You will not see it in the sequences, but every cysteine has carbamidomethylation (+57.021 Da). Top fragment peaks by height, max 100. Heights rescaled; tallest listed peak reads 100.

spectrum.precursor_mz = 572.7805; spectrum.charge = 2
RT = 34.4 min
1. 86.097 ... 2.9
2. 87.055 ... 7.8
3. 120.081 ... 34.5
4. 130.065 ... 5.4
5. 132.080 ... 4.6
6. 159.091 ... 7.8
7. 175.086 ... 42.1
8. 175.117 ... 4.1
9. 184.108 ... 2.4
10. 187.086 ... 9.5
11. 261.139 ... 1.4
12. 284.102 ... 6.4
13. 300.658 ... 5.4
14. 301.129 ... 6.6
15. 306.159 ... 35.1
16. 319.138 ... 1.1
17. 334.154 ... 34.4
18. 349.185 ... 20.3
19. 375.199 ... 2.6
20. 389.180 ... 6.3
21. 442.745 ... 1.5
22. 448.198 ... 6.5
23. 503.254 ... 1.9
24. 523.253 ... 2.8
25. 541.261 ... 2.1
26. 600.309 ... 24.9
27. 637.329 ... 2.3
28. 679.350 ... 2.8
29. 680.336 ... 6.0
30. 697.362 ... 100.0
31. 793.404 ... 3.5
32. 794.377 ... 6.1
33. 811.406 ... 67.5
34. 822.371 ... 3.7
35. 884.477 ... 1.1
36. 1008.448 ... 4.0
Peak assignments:
| m/z | ion |
|---|---|
| 697.362 | y6 |
| 811.406 | y7 |
| 306.159 | a2 |
| 120.081 | immonium F |
| 334.154 | b2 |
| 600.309 | y5 |
| 349.185 | y6++ |
| 87.055 | immonium N |
| 159.091 | immonium W |
| 301.129 | internal-WN |
| 448.198 | b3 |
| 794.377 | y7-NH3 |
| 680.336 | y6-NH3 |
| 300.658 | y5++ |
| 175.117 | y1 |
| 679.350 | y6-H2O |
| 523.253 | internal-PPQAE |
| 375.199 | y3 |
| 503.254 | y4 |
Candidates:
1) FWNPPQAER (99%)
PTMs: none
Calculated monoisotopic mass: 1143.5461 Da
Precursor mass error: +0.3 ppm
Explained intensity: 79%
Bond coverage: 6 of 8
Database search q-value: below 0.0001
From protein: 1,4-alpha-glucan-branching enzyme (SMACR_04163, A0A8S8ZS78)
Observed mass: 1143.546 Da
Stretches of unproven order: F1-W2, A7-E8

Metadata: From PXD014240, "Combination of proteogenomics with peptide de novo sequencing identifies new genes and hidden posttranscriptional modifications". Species of origin: Sordaria macrospora. Experimental condition: strain: R19027 (wild type); genotype: wild type; genome: PRJNA391581; material: mycelium; time: 7 days; medium: BMM liquid medium; method: trypsin digestion, pH 8. Digestion protease: trypsin.